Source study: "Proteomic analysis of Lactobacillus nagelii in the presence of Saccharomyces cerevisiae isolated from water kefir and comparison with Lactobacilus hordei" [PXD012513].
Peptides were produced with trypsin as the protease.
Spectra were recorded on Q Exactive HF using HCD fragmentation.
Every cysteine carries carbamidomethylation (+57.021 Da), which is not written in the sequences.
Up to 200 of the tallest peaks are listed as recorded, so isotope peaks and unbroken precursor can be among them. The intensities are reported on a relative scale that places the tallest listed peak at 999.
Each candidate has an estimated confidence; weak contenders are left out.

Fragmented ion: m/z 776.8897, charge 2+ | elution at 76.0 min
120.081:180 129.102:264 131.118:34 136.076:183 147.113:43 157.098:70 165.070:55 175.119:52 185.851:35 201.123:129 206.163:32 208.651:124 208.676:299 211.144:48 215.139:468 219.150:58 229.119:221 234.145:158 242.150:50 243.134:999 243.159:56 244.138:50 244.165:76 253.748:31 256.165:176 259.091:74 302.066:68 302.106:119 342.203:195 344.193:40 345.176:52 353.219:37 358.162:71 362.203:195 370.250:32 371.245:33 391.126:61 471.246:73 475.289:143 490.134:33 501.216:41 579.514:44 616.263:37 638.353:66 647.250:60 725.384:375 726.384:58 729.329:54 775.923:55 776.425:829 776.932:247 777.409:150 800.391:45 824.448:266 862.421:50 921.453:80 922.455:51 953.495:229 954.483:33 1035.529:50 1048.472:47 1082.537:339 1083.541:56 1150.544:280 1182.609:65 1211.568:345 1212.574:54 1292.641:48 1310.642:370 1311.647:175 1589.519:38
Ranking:
#1 LEVEEEVSYIQSK (firm, 99%)
Calculated monoisotopic mass: 1551.7668 Da
Explained intensity: 60%
Bond coverage: 11 of 12
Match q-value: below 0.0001
Protein: Methionine--tRNA ligase (metG, A0A3Q8C8S7)
Species: Liquorilactobacillus hordei
Peak labels: 243.134 b(2), 215.139 a(2), 725.384 y(6), 1310.642 y(11), 1211.568 y(10), 1082.537 y(9), 824.448 y(7), 129.102 y(1)-H2O, 953.495 y(8), 229.119 int. EV, 362.203 y(3), 342.203 b(3), 136.076 Y immonium, 1311.647 y(11) M+1, 234.145 y(2), 475.289 y(4), 201.123 int. EV-CO, 259.091 int. EE, 471.246 b(4), 358.162 int. EVE, 638.353 y(5), 726.384 y(6) M+1, 1083.541 y(9) M+1, 1212.574 y(10) M+1, 729.329 b(6), 345.176 y(3)-NH3, 242.150 int. IQ, 244.138 b(2) M+1, 1292.641 y(11)-H2O, 147.113 y(1), 344.193 y(3)-H2O